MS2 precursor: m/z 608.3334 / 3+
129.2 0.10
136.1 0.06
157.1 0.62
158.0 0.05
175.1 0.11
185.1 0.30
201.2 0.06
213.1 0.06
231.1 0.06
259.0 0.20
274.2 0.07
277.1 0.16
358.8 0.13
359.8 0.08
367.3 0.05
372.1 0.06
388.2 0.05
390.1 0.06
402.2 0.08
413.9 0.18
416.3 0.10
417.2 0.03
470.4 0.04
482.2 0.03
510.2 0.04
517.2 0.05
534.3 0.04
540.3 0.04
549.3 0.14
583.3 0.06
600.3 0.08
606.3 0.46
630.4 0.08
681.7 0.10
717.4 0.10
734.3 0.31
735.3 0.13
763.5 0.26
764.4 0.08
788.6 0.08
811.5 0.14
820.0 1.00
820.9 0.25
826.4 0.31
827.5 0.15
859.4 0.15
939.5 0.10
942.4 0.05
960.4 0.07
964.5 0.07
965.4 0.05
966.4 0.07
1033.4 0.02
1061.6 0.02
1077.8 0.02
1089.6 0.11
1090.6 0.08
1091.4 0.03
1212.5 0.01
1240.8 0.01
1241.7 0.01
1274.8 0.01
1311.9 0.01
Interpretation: ALLERYLTEQGFQVR
Confidence: 0.99
Alternatives: -
Chemical formula: C82H131N23O24
Theoretical neutral mass: 1821.9737 Da
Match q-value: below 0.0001
Precursor neutral mass: 1821.978 Da
Order not shown by the fragments: A1-L2, E4-R5, Y6-L7
Fragment ions:
y13 2+: 820.0
a2 or y1-H2O: 157.1
y5: 606.3
y6: 734.3
b2: 185.1
y12 2+: 763.5
b7: 859.4
y4: 549.3
y6 13C: 735.3
y1: 175.1
b9: 1089.6
y6-NH3: 717.4
b9 13C: 1090.6
b10-H2O 2+: 600.3
y3: 402.2
y8: 964.5
y2: 274.2
b8: 960.4
imm. Y: 136.1
b5: 583.3
y8 13C: 965.4
b8-H2O: 942.4

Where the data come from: Protein cleavage by trypsin. For these measurements the instrument was Orbitrap Fusion and fragmentation was done by HCD. MS2 resolution: low (0.5 m/z tolerance).